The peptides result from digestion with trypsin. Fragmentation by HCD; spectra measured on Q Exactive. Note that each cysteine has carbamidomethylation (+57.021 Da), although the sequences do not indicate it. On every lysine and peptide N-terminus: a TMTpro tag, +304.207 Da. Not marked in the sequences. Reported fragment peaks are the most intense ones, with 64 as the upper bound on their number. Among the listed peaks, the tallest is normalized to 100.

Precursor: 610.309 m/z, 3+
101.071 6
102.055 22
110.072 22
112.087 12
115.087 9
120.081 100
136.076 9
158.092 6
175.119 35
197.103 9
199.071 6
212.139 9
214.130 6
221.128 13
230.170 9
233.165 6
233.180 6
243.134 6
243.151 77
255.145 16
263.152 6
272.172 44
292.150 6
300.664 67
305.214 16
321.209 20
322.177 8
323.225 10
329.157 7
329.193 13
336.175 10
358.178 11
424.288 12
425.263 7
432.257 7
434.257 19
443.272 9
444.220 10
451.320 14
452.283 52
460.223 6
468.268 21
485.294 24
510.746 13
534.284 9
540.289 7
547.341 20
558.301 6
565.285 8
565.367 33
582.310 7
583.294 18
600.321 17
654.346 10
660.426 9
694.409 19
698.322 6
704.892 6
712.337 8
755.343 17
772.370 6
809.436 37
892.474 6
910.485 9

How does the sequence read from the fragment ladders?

For the precursor at m/z 610.309 in charge state 3+, the neutral mass is 1827.905 Da.

y ions, from the C-terminus, starting at water plus a proton (19.018):
y1 175.119: +156.101 = R
y2 272.172: +97.053 = P
y4 485.294: +213.122 = a gap that may be G + R, or N + V (this step gives no order)
y5 600.321: +115.027 = D
y7 772.370: +172.049 = a gap that may be D + G (this step gives no order)
Final y -> MH+: 1056.54 = a gap that this step does not resolve

b ions read from the N-terminal end; the starting point is a proton (1.007):
b1 452.283: +451.276 = F with the terminal +304.21
b2 565.367: +113.084 = L/I
b3 694.409: +129.042 = E
b4 809.436: +115.027 = D
b5 910.485: +101.049 = T

Between the cleavages of b 910.485 and y 772.370, by the precursor mass: 147.06 = F

Together the steps give FLEDTF{172.049}D{213.122}PR, with each open stretch written as its mass. I and L are not distinguished.

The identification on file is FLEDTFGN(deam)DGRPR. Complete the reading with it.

GN(deam) accounts for the 172.049 gap (calc. 172.048).
GR accounts for the 213.122 gap (calc. 213.123).
Calculated mass 1827.908 Da; observed 1827.905 Da.

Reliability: almost certain
Interpreted peaks:
ion	m/z
Imm-E	102.055
Imm-R-NH3	112.087
Imm-F	120.081
y1-NH3	158.092
y1	175.119
GR internal	214.130
LE internal	243.134
y4(2+)	243.151
y2-NH3	255.145
y2	272.172
y5-NH3(2+)	292.150
y5(2+)	300.664
whole tag	305.214
DGR internal	329.157
y6(2+)	358.178
a1	424.288
b1	452.283
y8(2+)	460.223
y4-NH3	468.268
y4	485.294
y9(2+)	510.746
b2	565.367
y5-H2O	582.310
y5-NH3	583.294
y5	600.321
b3	694.409
y6-NH3	698.322
y7-NH3	755.343
y7	772.370
b4	809.436
b5-H2O	892.474
b5	910.485